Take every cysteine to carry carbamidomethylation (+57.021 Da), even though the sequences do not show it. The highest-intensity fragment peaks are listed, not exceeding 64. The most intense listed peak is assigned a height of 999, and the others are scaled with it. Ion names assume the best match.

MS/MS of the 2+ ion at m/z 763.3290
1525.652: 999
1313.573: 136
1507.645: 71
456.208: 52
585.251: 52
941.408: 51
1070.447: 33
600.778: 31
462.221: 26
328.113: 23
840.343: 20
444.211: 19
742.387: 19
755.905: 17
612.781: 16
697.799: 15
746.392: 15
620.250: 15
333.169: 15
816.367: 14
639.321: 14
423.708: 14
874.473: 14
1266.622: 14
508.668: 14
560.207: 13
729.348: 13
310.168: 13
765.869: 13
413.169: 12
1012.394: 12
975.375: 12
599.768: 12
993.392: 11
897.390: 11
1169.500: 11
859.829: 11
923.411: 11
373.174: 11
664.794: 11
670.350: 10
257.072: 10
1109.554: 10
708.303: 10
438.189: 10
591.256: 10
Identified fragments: y4 at 462.22, y7 at 840.34, y8 at 941.41, y9 at 1070.45, y10++ at 599.77, y11 at 1313.57, b3 at 328.11, b4 at 456.21, b5 at 585.25, b8 at 993.39, y4-H2O at 444.21, y8-H2O at 923.41, y10-NH3++ at 591.26, b8-H2O at 975.38, precursor at 1525.65, int DKE at 373.17
Rank 1: (+26)-ADDKETCFAEEGK
Confidence: 85%
Competing matches: another sequence or form [15%]
Calculated mass: 1524.6402 Da
Precursor mass error: +2.1 ppm
Bonds covered: 7 of 12
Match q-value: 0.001
Protein match: Albumin (ALB, P02768)
Taxon: Homo sapiens
Observed mass: 1524.643 Da
Order not fixed by the main ion series: A1-D2, C7-F8, E10-K13

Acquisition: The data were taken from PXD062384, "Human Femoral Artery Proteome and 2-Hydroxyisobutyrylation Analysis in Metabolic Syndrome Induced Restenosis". Sample: Homo sapiens. Digestion of the proteins employed trypsin. Instrument = timsTOF Pro. Fragment m/z values are singly charged equivalents where a charge could be assigned, and as recorded otherwise.